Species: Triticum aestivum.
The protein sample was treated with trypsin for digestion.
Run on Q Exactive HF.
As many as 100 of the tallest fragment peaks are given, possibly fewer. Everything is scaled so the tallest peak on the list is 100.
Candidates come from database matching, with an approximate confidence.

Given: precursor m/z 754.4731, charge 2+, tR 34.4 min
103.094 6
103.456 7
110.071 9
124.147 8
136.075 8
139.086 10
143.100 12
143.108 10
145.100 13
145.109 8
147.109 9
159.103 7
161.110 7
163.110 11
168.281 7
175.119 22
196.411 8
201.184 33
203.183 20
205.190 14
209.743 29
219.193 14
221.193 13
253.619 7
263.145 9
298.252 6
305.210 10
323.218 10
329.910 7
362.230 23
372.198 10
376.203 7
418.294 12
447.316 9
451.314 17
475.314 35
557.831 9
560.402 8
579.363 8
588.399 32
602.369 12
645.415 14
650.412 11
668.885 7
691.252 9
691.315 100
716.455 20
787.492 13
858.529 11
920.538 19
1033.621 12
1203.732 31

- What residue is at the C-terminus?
  Lysine, written K.

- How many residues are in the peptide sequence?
  A total of 10 residues.

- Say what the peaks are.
  451.31: y1 +K(itraq8), 650.41: y3 +AQ, 920.54: y7, 1033.62: y8 +I, 362.23: b1 +(itraq8)-G, 475.31: b2 +L, 588.40: b3 +I, 645.42: b4 +G, 716.46: b5 +A, 787.49: b6 +A, 858.53: b7 +A, 447.32: a2, 560.40: a3, 305.21: tag ion

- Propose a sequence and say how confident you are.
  {"(itraq8)-GLIGAAAAQK(itraq8)": 0.99}

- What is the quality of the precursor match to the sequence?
  m/z (calc) = 754.4744; error = -1.8 ppm.